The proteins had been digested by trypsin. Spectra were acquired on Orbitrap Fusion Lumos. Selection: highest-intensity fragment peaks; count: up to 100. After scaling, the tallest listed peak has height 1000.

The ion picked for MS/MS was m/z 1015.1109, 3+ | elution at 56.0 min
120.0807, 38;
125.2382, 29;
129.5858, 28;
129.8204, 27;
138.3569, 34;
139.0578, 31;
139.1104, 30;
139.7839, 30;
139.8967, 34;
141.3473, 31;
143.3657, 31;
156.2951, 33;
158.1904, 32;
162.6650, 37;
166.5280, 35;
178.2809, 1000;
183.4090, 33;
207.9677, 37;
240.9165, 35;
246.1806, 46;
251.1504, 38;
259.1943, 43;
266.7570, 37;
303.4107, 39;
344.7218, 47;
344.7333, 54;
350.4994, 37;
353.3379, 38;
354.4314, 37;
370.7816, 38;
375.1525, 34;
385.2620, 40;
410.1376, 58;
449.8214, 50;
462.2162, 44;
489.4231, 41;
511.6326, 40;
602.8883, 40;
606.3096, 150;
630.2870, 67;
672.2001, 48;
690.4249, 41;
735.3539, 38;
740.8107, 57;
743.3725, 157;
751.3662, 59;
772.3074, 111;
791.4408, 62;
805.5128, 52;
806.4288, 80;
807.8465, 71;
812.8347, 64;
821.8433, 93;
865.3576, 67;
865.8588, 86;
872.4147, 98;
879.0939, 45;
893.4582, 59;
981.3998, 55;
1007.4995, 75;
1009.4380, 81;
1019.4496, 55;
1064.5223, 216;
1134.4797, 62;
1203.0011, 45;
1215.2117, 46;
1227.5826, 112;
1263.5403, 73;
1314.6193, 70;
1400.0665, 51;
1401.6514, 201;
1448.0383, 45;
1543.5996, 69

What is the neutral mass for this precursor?
Taking the proton mass 1.00728 off the m/z and then multiplying by 3 gives 3042.311 Da.

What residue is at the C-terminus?
K = lysine.

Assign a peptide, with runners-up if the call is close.
1) HIDTYLEM[+15.9949]DFM[+15.9949]DVSSYGNSTVSSGEVK (99%)

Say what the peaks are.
{"y2": 246.1806, "y6": 606.3096, "y8": 806.4288, "y9": 893.4582, "y10": 1007.4995, "y11": 1064.5223, "y12": 1227.5826, "y13": 1314.6193, "y14": 1401.6514, "b2": 251.1504, "b5": 630.2870, "b6": 743.3725, "b7": 872.4147, "b8": 1019.4496, "b9": 1134.4797, "b12": 1543.5996, "b12++": 772.3074, "b13++": 821.8433, "b14++": 865.3576, "b10-H2O": 1263.5403, "b13-H2O++": 812.8347, "b16-H2O++": 981.3998, "precursor-NH3+++": 1009.4380, "internal-M[+15.9949]DF": 410.1376, "immonium F": 120.0807, "b14++ isotope": 865.8588}

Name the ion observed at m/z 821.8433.
The annotation at m/z 821.8433 is b13++, which stands for the first 13 residues (HIDTYLEMDFMDV), charge 2+.

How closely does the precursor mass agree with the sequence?
The computed m/z is 1015.1110; the error is therefore -0.1 ppm.

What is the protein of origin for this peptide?
Hypoxanthine-guanine phosphoribosyltransferase (hprT, P37472), residues 55 to 81.

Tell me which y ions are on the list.
y2, y6, y8, y9, y10, y11, y12, y13 and y14.